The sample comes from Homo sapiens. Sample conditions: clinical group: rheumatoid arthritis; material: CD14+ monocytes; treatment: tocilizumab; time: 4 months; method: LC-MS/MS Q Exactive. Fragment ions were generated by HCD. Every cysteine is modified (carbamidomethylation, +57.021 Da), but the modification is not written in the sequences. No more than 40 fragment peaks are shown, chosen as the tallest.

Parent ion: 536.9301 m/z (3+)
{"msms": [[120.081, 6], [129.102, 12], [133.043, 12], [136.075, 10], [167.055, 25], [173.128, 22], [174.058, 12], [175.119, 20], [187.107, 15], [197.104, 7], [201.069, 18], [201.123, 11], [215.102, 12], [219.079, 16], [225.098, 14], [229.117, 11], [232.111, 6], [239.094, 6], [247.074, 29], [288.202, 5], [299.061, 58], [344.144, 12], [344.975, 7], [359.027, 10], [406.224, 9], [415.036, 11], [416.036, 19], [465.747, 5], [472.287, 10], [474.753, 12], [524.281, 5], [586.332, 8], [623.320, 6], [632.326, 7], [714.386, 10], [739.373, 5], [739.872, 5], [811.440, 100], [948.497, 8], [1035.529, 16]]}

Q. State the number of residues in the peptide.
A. A total of 14 residues.

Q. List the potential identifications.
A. MDVEVSHPQNPSLR
Conf.: secure, 99%

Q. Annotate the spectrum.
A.
y7	811.440
b2	247.074
internal-SL-CO	173.128
y1	175.119
a2	219.079
y9	1035.529
internal-VS	187.107
internal-SH	225.098
internal-DV	215.102
y8²⁺	474.753
internal-DVE	344.144
internal-VE	229.117
internal-SL	201.123
y4	472.287
y6	714.386
y7²⁺	406.224
y5	586.332
y8	948.497
internal-SH-CO	197.104
y11²⁺	632.326
y11-H2O²⁺	623.320
y2	288.202
y13²⁺+i	739.872
y8-H2O²⁺	465.747
y13²⁺	739.373

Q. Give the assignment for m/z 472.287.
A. Ion: y4. m/z: 472.287. Corresponds to the last 4 residues (PSLR), charge 1+.

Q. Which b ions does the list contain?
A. b2.